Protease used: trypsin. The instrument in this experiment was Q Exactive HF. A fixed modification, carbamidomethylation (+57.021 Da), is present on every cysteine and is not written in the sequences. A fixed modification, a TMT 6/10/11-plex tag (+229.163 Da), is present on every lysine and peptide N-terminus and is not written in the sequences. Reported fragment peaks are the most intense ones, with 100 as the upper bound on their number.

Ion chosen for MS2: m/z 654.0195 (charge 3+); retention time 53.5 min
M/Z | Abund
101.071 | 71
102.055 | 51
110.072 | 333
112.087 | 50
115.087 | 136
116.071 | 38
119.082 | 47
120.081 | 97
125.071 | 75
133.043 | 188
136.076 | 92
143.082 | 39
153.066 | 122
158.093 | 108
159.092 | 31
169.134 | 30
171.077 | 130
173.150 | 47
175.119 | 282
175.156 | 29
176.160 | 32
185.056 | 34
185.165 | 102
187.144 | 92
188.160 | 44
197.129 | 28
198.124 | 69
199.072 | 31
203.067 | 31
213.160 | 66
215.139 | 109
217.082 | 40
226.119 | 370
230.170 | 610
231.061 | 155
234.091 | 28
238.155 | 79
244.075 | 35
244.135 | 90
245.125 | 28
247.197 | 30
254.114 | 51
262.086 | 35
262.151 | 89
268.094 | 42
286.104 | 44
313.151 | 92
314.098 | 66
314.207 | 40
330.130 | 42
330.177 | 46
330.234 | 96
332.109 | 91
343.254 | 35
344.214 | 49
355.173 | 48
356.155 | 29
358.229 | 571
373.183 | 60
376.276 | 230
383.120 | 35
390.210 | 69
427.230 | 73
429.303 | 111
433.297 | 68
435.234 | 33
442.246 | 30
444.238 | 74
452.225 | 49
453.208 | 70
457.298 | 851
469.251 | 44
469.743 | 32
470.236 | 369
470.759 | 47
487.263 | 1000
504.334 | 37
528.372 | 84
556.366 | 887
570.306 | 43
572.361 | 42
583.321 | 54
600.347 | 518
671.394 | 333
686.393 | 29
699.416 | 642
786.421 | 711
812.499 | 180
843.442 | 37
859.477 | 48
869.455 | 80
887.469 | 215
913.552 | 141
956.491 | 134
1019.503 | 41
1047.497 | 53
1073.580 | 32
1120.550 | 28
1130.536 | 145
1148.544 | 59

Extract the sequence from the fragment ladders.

The uncharged mass of the precursor at m/z 654.0195 (3+) is 1959.037 Da.

y ladder, read from the C-terminal end, beginning with water plus a proton (19.018):
y1 175.119: +156.101 = R
y2 262.151: +87.032 = S
y3 390.210: +128.059 = Q
y4 487.263: +97.053 = P
y5 600.347: +113.084 = L/I
y6 699.416: +99.069 = V
y7 812.499: +113.083 = L/I
y8 913.552: +101.053 = T
y9 1073.580: +160.028 = C(+57.02)
Subtract the last y ion from the whole peptide (MH+): 886.46 = a gap of unknown composition

We read the b series from the N-terminus, starting from a proton (1.007):
b1 358.229: +357.222 = Q with the terminal +229.16
b2 457.298: +99.069 = V
b3 556.366: +99.068 = V
b4 671.394: +115.028 = D
b5 786.421: +115.027 = D
b6 887.469: +101.048 = T
b7 1047.497: +160.028 = C(+57.02)
b8 1148.544: +101.047 = T

The matched peptide reads QVVDDTCTLVIPQSR and has a calculated mass of 1959.030 Da. The ladders do not distinguish L from I.

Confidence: 99%
Fragment ions:
- y1, 175.119
- y2, 262.151
- y3, 390.210
- y4, 487.263
- y4(2+), 244.135
- y5, 600.347
- y6, 699.416
- y7, 812.499
- y8, 913.552
- y9, 1073.580
- b1, 358.229
- b2, 457.298
- b3, 556.366
- b4, 671.394
- b5, 786.421
- b6, 887.469
- b7, 1047.497
- b8, 1148.544
- y1-NH3, 158.093
- y2-NH3, 245.125
- y3-NH3, 373.183
- y4-H2O, 469.251
- y4-NH3, 470.236
- y5-NH3, 583.321
- b6-H2O, 869.455
- b8-H2O, 1130.536
- a1, 330.234
- a2, 429.303
- a3, 528.372
- a6, 859.477
- a7, 1019.503
- a8, 1120.550
- internal LV-CO, 185.165
- internal TL-CO, 187.144
- internal TL-H2O, 197.129
- internal PQ-CO, 198.124
- internal DT-H2O, 199.072
- internal DD-CO, 203.067
- internal LV, 213.160
- internal TL, 215.139
- internal DT, 217.082
- internal PQ, 226.119
- internal DD, 231.061
- internal TC-CO, 234.091
- internal TC-H2O, 244.075
- internal TC, 262.086
- internal PQS, 313.151
- internal DDT-H2O, 314.098
- internal TLV, 314.207
- internal VDD, 330.130
- internal DDT, 332.109
- immonium Q, 101.071
- immonium R-NH3, 112.087
- immonium C(cam), 133.043
- intact tag, 230.170